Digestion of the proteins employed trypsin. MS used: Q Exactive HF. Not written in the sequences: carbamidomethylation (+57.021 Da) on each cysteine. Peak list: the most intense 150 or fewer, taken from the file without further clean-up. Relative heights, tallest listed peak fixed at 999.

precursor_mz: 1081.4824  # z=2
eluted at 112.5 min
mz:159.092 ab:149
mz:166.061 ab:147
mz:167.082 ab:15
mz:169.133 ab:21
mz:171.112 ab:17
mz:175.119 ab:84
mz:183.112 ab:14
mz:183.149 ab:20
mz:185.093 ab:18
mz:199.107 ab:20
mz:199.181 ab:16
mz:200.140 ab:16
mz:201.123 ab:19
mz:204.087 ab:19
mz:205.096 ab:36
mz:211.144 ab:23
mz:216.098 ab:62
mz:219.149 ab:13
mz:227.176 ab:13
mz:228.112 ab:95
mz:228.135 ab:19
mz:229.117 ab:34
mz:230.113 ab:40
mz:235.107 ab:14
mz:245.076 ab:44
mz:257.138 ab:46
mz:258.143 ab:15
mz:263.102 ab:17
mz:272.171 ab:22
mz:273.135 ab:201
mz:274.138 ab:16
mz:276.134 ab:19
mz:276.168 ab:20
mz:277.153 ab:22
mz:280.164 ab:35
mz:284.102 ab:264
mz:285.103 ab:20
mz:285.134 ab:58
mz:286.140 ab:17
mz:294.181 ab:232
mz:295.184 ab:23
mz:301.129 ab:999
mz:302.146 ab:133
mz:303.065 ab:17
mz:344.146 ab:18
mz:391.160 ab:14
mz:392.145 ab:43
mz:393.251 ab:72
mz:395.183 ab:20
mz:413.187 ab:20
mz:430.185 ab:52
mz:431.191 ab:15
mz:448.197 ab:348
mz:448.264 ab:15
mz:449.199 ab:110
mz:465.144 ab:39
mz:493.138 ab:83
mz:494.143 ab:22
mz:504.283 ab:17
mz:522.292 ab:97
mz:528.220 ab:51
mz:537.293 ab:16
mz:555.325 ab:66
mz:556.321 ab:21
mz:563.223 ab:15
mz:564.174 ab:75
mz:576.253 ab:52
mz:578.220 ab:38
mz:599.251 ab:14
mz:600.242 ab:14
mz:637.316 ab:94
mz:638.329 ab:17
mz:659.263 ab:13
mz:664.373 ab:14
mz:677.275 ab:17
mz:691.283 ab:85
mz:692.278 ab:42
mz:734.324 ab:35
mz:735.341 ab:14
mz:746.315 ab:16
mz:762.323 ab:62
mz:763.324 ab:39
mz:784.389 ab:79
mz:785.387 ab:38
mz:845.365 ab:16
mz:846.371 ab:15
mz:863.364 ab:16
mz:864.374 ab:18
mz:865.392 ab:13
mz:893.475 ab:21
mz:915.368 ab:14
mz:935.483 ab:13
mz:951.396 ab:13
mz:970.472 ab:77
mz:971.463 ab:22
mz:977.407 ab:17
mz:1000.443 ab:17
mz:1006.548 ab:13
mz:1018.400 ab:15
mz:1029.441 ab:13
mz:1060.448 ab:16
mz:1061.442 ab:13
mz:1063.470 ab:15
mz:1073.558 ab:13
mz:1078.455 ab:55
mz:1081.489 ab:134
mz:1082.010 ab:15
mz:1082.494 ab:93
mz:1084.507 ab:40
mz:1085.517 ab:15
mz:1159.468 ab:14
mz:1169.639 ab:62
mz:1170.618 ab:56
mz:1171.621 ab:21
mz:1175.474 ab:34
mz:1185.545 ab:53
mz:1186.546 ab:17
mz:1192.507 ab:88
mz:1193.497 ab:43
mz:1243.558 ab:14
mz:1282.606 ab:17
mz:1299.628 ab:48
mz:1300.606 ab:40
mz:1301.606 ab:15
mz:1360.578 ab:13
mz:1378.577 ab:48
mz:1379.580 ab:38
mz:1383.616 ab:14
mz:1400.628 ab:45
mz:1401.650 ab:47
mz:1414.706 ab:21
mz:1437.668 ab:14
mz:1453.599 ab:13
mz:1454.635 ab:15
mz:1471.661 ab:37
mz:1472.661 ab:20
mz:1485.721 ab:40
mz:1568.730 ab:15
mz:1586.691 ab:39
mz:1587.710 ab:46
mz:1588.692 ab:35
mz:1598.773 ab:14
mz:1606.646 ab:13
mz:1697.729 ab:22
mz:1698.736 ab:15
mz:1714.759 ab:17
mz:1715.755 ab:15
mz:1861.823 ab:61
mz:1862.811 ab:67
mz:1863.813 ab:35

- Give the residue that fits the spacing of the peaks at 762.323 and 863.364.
  The two peaks differ by 101.041; this matches threonine (T), residue mass 101.048.

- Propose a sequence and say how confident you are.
  #1 YHFQDATNTNWFDEVFK (confidence 0.99)

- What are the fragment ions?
  m/z 159.092: imm(W)
m/z 201.123: internal EV-CO
m/z 216.098: internal TN
m/z 229.117: internal EV
m/z 235.107: internal FD-CO
m/z 245.076: internal DE
m/z 257.138: internal HF-CO
m/z 258.143: internal HF-CO iso1
m/z 263.102: internal FD
m/z 273.135: a2
m/z 274.138: a2 iso1
m/z 276.134: internal FQ
m/z 276.168: y2-H2O
m/z 277.153: y2-NH3
m/z 285.134: internal HF
m/z 286.140: internal HF iso1
m/z 294.181: y2
m/z 295.184: y2 iso1
m/z 301.129: b2
m/z 344.146: internal DEV
m/z 391.160: internal FQD
m/z 392.145: internal FDE
m/z 393.251: y3
m/z 430.185: b3-H2O
m/z 431.191: b3-H2O iso1
m/z 448.197: b3
m/z 449.199: b3 iso1
m/z 504.283: y4-H2O
m/z 522.292: y4
m/z 528.220: internal HFQD
m/z 563.223: internal NWFD
m/z 576.253: b4
m/z 578.220: internal WFDE
m/z 637.316: y5
m/z 691.283: b5
m/z 734.324: a6
m/z 762.323: b6
m/z 763.324: b6 iso1
m/z 784.389: y6
m/z 785.387: y6 iso1
m/z 845.365: b7-H2O
m/z 846.371: b7-H2O iso1
m/z 863.364: b7
m/z 970.472: y7
m/z 977.407: b8
m/z 1060.448: b9-H2O
m/z 1061.442: b9-H2O iso1
m/z 1078.455: b9
m/z 1081.489: prec^2
m/z 1084.507: y8
m/z 1085.517: y8 iso1
m/z 1175.474: b10-NH3
m/z 1185.545: y9
m/z 1186.546: y9 iso1
m/z 1192.507: b10
m/z 1360.578: b11-H2O
m/z 1378.577: b11
m/z 1379.580: b11 iso1
m/z 1383.616: y11-NH3
m/z 1400.628: y11
m/z 1454.635: y12-NH3
m/z 1471.661: y12
m/z 1472.661: y12 iso1
m/z 1586.691: y13
m/z 1697.729: y14-NH3
m/z 1698.736: y14-NH3 iso1
m/z 1714.759: y14
m/z 1715.755: y14 iso1
m/z 1861.823: y15
m/z 1862.811: y15 iso1
m/z 1863.813: y15 iso2

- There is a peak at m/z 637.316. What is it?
  That peak, m/z 637.316, is y5: the last 5 residues (DEVFK), charge 1+.

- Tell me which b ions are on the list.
  b2, b3, b4, b5, b6, b7, b8, b9, b10 and b11.

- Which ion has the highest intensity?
  Ion b2 is the peak at m/z 301.129: the first 2 residues (YH), charge 1+.